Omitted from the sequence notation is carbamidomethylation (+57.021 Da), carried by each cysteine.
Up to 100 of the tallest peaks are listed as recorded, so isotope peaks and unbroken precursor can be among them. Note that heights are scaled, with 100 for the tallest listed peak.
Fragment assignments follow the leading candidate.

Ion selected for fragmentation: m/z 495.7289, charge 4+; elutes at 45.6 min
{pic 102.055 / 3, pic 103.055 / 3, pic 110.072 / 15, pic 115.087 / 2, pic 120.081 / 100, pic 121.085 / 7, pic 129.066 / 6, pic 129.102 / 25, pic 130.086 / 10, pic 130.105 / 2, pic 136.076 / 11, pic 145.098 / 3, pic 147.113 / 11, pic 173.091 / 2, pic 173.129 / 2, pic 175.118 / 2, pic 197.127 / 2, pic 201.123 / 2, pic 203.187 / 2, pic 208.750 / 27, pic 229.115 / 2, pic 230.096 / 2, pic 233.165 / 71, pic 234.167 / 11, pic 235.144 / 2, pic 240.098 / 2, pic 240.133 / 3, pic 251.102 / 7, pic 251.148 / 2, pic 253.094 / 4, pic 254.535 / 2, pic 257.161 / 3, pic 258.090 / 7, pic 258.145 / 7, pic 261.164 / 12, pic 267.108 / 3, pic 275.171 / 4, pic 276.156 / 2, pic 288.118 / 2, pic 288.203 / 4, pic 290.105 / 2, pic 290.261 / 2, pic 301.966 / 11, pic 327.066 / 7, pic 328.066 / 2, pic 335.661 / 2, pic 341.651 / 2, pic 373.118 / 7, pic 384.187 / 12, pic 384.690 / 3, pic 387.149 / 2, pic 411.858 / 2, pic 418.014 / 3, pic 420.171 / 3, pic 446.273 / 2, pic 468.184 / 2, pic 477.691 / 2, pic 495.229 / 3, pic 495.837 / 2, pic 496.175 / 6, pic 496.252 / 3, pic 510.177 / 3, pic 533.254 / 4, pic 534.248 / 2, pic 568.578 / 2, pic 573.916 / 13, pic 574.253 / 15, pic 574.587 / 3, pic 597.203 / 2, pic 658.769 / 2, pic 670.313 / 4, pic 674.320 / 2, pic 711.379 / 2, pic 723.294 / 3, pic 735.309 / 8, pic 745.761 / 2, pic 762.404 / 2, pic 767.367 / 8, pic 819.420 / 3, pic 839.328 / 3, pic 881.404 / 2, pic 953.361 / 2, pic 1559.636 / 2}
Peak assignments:
147.113 → y1+ +K
275.171 → y2+ +Q
533.254 → y4+ +EE
670.313 → y5+ +H
335.661 → y5++
767.367 → y6+ +P
384.187 → y6++
881.404 → y7+ +N
674.320 → y11++
573.916 → y14+++ +PCD
129.102 → y1-H2O+
130.086 → y1-NH3+
257.161 → y2-H2O+
258.145 → y2-NH3+
233.165 → a2+
173.129 → internal-SL-CO
201.123 → internal-SL
230.096 → internal-PC-CO
253.094 → internal-DH
258.090 → internal-PC
267.108 → internal-HE
373.118 → internal-PCD
387.149 → internal-EEQ
510.177 → internal-PCDH
102.055 → imm(E)
110.072 → imm(H)
120.081 → imm(F)
121.085 → imm(F) 13C
130.105 → y1-H2O+ 13C
234.167 → a2+ 13C
384.690 → y6++ 13C
574.253 → y14+++ 13C
574.587 → y14+++ 13C2
Peptide call: FLPCDHSLENPHEEQK
Conf.: 0.99
Could also be: none
Modifications: only the fixed ones | Calculated mass: 1978.8843 Da | Precursor error: +1.1 ppm | Matched intensity: 66%

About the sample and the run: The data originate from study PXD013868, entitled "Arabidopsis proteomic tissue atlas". Sampled organism(s): Arabidopsis thaliana. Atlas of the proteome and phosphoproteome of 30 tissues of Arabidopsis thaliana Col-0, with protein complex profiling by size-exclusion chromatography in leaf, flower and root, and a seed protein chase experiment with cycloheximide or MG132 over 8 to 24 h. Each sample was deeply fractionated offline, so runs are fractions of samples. Sample conditions: strain: Columbia-0; genotype: wild type. Enzymatic digestion was performed using trypsin. The mass spectrometer used was Q Exactive HF, with HCD as the fragmentation method.